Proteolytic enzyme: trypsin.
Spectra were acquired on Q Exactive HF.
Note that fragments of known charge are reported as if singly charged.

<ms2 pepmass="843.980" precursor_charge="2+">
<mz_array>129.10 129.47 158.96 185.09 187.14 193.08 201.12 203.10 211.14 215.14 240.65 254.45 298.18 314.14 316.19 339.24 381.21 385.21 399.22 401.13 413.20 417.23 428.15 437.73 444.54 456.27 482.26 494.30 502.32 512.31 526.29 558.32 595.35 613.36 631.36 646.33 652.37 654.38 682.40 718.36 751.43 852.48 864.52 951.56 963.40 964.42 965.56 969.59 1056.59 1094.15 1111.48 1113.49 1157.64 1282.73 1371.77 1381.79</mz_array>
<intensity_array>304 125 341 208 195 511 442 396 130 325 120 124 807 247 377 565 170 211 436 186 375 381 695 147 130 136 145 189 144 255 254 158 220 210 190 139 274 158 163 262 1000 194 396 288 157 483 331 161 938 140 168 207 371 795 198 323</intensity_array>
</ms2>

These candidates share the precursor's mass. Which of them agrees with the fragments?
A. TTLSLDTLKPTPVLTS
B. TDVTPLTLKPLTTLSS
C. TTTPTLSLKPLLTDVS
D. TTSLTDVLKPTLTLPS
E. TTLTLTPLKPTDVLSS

Candidate E: TTLTLTPLKPTDVLSS.

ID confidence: 0.99
Ion assignments: {"185.09": "b2-H2O", "187.14": "internal-TL-CO", "193.08": "y2", "201.12": "internal-LS", "203.10": "b2", "211.14": "internal-PL", "215.14": "internal-TL", "298.18": "b3-H2O", "314.14": "internal-PTD", "316.19": "b3", "339.24": "internal-PLK", "399.22": "b4-H2O", "413.20": "internal-PTDV", "417.23": "b4", "512.31": "b5-H2O", "526.29": "internal-PTDVL", "631.36": "b6", "652.37": "internal-PLKPTD", "682.40": "b13-H2O++", "718.36": "y7", "969.59": "b9", "1056.59": "y10", "1157.64": "y11", "1282.73": "b12", "1371.77": "y13", "1381.79": "b13"}